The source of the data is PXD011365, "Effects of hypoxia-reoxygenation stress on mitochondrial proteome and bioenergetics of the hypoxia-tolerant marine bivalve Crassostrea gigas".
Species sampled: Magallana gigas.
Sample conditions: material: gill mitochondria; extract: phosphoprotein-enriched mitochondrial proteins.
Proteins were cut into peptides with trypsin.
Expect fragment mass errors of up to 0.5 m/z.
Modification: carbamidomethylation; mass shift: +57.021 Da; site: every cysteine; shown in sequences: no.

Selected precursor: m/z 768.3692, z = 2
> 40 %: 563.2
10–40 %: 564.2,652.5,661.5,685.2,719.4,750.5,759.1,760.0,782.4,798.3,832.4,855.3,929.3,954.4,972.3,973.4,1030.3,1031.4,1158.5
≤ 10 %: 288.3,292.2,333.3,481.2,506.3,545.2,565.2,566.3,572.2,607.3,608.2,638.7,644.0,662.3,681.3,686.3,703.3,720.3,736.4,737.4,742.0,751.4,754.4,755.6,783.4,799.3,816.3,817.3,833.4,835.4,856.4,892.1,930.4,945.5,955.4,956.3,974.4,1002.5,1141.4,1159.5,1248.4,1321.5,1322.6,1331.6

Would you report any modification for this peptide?
Nope.

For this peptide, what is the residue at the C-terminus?
Arginine, symbol R.

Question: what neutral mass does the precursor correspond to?
Using (m/z − 1.00728) × 2, the mass is 1534.724 Da.

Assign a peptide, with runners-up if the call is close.
TLYQTFTDYDIR - 0.98

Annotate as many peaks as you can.
506.3 b4
566.3 y4
607.3 b5
608.2 b5 isotope
661.5 y10(2+)
681.3 y5
736.4 b6-H2O
754.4 b6
759.1 precursor-H2O(2+)
782.4 y6
783.4 y6 isotope
855.3 b7
856.4 b7 isotope
929.3 y7
930.4 y7 isotope
1030.3 y8
1031.4 y8 isotope
1141.4 y9-NH3
1158.5 y9
1159.5 y9 isotope
1248.4 b10
1321.5 y10
1322.6 y10 isotope